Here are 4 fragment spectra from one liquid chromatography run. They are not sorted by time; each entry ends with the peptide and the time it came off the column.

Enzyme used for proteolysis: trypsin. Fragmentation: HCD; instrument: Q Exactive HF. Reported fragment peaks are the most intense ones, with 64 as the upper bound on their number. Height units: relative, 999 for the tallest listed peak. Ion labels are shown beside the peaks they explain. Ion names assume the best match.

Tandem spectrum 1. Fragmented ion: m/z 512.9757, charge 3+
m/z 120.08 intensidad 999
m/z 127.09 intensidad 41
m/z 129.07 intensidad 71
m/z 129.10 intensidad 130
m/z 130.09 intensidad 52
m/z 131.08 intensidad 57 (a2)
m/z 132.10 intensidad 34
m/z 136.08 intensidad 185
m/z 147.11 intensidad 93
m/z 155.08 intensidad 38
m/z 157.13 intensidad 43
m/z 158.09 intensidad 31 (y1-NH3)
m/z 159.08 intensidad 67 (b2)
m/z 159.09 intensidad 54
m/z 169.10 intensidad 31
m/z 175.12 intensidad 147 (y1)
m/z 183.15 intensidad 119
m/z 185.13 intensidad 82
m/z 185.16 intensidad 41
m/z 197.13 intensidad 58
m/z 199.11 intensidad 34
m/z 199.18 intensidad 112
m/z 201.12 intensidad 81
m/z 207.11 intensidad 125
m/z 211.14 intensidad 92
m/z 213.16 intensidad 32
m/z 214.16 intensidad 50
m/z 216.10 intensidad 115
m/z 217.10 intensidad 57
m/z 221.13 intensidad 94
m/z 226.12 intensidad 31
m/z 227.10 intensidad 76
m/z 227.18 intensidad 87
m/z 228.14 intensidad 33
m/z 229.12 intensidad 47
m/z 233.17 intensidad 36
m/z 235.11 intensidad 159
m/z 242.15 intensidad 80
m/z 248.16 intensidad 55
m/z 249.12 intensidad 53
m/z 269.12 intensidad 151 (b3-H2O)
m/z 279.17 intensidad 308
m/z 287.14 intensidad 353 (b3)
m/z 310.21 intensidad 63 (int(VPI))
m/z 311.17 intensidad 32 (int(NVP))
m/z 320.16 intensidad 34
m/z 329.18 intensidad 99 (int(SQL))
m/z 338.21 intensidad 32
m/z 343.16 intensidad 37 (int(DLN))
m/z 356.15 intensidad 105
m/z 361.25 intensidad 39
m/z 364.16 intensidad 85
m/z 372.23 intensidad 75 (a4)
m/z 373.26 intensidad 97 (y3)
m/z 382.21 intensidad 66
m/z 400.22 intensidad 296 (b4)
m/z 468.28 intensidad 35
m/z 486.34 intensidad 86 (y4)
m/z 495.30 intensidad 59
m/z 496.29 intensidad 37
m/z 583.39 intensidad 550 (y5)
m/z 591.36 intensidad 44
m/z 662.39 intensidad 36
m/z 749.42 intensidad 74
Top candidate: ASQLIDLNVPIVVR
Match confidence: 99%
Could also be: n/a
RT: 40.3 min

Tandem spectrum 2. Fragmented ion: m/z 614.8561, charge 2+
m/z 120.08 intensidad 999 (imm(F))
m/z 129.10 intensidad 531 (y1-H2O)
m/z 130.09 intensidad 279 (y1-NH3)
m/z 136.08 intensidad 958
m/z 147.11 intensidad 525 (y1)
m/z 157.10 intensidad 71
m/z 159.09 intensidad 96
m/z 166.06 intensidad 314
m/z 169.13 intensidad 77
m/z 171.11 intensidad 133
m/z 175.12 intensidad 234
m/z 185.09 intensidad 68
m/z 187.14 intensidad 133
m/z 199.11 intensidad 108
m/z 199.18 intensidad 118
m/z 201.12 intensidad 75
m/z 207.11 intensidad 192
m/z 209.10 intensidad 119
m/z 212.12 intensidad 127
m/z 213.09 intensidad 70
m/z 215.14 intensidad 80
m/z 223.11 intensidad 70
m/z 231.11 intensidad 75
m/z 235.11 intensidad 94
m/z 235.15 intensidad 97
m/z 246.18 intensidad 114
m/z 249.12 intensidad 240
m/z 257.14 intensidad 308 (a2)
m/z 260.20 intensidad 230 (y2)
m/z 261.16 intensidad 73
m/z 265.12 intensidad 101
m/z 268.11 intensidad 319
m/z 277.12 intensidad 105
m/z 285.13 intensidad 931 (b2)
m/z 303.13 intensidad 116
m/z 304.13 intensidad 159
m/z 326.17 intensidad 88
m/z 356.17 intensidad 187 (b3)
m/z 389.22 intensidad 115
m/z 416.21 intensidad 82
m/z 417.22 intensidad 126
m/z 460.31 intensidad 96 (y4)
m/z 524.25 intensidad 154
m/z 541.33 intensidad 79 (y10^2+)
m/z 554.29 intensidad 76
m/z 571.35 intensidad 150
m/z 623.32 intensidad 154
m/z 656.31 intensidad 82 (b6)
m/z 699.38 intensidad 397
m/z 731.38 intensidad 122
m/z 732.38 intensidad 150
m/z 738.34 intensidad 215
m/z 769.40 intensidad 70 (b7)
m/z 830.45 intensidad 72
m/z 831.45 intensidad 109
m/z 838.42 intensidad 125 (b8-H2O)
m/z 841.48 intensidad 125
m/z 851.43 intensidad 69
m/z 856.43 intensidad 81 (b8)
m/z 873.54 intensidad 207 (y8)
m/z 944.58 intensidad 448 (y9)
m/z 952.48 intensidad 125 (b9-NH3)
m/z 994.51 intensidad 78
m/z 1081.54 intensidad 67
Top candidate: FHASVNLSILK
Match confidence: 99%
Could also be: n/a
RT: 30.6 min

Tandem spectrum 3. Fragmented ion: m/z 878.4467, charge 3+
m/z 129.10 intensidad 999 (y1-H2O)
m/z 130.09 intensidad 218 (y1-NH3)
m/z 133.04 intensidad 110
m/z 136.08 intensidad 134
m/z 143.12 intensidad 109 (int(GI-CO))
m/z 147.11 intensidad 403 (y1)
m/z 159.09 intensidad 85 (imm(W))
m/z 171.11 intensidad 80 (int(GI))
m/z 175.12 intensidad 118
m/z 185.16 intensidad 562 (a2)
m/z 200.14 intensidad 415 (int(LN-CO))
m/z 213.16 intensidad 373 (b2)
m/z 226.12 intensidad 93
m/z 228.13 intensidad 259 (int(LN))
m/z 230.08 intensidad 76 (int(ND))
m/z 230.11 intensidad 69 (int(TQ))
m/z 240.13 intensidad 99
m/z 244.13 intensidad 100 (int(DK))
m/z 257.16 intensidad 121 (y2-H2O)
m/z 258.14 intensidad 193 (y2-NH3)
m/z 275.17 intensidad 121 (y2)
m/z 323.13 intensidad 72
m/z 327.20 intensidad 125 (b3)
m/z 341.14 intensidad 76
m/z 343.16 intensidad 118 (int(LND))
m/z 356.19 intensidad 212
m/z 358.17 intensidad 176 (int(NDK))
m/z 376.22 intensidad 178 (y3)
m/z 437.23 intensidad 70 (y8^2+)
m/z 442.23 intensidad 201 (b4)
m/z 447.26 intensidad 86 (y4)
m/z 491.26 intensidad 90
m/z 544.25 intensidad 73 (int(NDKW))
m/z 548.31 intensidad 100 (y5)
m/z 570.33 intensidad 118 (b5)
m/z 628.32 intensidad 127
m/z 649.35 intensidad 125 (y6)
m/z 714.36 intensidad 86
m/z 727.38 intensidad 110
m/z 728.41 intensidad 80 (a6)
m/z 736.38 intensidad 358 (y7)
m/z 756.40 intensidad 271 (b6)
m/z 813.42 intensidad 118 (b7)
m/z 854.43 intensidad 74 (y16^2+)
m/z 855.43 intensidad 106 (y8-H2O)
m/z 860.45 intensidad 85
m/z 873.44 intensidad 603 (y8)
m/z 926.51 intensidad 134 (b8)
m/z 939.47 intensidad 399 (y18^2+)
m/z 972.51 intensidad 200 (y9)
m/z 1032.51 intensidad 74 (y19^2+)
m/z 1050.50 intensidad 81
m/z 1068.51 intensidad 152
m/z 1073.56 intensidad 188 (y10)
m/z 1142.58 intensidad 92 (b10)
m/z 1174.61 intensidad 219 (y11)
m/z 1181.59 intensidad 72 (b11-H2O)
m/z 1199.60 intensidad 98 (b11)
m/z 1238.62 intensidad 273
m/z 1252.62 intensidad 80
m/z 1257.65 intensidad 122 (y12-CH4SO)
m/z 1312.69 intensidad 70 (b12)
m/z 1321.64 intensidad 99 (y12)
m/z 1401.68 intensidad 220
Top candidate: VLNDKWGITDGLM(+15.99)TTVHSTTATQK
Match confidence: 99%
Could also be: n/a
RT: 29.1 min

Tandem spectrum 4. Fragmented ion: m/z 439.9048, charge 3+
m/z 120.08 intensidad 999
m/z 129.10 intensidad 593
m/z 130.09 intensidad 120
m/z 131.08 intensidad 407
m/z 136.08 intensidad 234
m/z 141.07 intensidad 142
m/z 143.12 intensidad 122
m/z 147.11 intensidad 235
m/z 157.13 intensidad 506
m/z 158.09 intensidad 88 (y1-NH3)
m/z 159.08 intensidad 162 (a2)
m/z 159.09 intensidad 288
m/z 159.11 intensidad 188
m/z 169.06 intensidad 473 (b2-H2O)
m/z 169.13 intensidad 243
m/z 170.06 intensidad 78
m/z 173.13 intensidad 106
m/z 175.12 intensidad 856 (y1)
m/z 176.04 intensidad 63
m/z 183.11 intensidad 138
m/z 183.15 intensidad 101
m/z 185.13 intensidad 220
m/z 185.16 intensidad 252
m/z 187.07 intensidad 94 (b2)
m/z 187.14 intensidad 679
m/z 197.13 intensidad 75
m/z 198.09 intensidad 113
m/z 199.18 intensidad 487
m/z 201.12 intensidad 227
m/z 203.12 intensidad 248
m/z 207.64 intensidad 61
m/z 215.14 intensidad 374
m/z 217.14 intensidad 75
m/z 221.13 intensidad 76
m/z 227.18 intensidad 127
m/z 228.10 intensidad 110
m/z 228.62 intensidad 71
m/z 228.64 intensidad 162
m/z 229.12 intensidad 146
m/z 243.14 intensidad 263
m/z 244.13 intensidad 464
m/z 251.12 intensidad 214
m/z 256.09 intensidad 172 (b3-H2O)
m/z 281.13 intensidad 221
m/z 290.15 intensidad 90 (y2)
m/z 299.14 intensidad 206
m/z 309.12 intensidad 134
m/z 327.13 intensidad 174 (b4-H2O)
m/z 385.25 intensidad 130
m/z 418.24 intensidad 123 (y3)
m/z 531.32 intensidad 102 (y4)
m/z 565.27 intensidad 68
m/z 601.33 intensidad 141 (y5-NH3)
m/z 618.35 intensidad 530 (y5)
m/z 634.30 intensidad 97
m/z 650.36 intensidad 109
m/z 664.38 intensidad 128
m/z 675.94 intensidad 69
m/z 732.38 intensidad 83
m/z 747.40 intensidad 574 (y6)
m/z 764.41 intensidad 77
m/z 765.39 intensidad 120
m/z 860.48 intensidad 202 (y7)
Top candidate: EGSAIIESLKDR
Match confidence: 99%
Could also be: n/a
RT: 23.8 min